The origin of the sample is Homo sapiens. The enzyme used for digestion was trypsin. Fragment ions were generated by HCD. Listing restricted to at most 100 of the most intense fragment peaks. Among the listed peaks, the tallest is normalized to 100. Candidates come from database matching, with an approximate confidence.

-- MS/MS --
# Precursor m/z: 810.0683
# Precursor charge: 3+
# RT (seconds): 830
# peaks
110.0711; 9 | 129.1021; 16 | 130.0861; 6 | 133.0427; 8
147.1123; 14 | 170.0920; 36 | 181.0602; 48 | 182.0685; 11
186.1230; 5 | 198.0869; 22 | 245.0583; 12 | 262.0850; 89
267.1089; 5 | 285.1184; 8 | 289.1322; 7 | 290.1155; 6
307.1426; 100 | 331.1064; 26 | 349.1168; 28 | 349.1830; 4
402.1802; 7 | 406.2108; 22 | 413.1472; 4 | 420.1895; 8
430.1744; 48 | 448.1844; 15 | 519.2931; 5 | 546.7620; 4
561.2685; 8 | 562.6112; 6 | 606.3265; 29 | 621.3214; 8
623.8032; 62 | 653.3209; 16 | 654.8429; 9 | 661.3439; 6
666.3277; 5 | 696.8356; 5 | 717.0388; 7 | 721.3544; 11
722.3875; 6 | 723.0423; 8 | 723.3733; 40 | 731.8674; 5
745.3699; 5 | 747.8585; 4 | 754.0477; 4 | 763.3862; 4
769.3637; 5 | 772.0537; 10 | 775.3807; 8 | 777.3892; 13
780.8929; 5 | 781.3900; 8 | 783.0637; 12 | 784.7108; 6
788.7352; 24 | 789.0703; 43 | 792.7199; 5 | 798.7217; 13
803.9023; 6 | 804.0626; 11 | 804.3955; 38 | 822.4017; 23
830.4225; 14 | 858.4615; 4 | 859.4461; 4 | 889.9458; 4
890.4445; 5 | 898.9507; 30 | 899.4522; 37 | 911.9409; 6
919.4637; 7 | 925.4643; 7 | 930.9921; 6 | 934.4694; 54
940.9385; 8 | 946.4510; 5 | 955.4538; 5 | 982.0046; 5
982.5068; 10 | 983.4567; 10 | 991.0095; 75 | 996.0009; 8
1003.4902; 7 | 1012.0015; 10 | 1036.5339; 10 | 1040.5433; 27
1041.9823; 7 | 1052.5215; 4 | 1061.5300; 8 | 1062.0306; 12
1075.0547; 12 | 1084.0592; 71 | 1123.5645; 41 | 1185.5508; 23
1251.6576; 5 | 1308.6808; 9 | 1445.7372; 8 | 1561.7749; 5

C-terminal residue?
K, lysine.

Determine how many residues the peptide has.
22 residues in total.

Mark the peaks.
147.1123 y1, 307.1426 y2, 406.2108 y3, 519.2931 y4, 606.3265 y5, 721.3544 y6, 822.4017 y7, 1036.5339 y9, 1123.5645 y10, 1251.6576 y11, 1308.6808 y12, 654.8429 y12(2+), 1445.7372 y13, 723.3733 y13(2+), 780.8929 y14(2+), 830.4225 y15(2+), 898.9507 y16(2+), 934.4694 y17(2+), 991.0095 y18(2+), 1040.5433 y19(2+), 1084.0592 y20(2+), 723.0423 y20(3+), 772.0537 y21(3+), 262.0850 b2, 349.1168 b3, 448.1844 b4, 561.2685 b5, 769.3637 b7, 983.4567 b9, 653.3209 b12(2+), 696.8356 b13(2+), 803.9023 b15(2+), 911.9409 b17(2+), 955.4538 b18(2+), 1012.0015 b19(2+), 1061.5300 b20(2+), 129.1021 y1-18, 130.0861 y1-17, 289.1322 y2-18, 290.1155 y2-17, 889.9458 y16-18(2+), 890.4445 y16-17(2+), 925.4643 y17-18(2+), 982.0046 y18-18(2+), 1075.0547 y20-18(2+), 198.0869 b2-64, 245.0583 b2-17, 285.1184 b3-64, 331.1064 b3-18, 430.1744 b4-18, 919.4637 b9-64, 946.4510 b18-18(2+), 1003.4902 b19-17(2+), 1052.5215 b20-18(2+), 420.1895 a4, 788.7352 prec-64(3+), 804.0626 prec-18(3+), 804.3955 prec-17(3+), 186.1230 internal GK, 110.0711 imm. H, 133.0427 imm. C(cam), 781.3900 y14(2+) isotope, 789.0703 prec-64(3+) isotope, 899.4522 y16(2+) isotope, 982.5068 y18-18(2+) isotope, 1062.0306 b20(2+) isotope

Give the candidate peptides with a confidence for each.
NM[Oxidation]SVIAHVDHGKSTLTDSLVC[Carbamidomethyl]K
Estimated confidence: 0.99